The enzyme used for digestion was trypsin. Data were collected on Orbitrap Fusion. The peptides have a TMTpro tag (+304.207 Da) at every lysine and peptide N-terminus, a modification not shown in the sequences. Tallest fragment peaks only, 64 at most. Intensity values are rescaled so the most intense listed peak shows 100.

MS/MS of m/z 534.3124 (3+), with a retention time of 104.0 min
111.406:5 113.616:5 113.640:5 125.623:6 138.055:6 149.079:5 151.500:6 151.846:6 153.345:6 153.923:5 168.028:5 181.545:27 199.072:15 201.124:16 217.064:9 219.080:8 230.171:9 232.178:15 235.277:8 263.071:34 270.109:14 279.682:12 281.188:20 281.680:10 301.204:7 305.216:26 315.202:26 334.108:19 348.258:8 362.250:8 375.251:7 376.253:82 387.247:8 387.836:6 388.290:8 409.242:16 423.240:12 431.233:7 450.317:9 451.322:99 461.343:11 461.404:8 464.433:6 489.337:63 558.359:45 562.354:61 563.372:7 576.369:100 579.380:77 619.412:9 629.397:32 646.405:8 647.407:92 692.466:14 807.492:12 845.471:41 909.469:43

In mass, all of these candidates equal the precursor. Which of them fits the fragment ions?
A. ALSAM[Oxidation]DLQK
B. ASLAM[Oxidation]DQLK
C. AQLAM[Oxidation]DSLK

Final answer: A, ALSAM[Oxidation]DLQK.

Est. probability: 99%
Annotated peaks: 201.124 (int. LS) | 219.080 (int. AM[Oxidation]) | 263.071 (int. M[Oxidation]D) | 281.680 (y2-NH3++) | 305.216 (intact tag) | 334.108 (int. AM[Oxidation]D) | 348.258 (a1) | 376.253 (b1) | 451.322 (y1) | 461.343 (a2) | 489.337 (b2) | 558.359 (b3-H2O) | 562.354 (y2-NH3) | 576.369 (b3) | 579.380 (y2) | 619.412 (a4) | 629.397 (b4-H2O) | 647.407 (b4) | 692.466 (y3) | 807.492 (y4) | 845.471 (b6-CH4SO) | 909.469 (b6)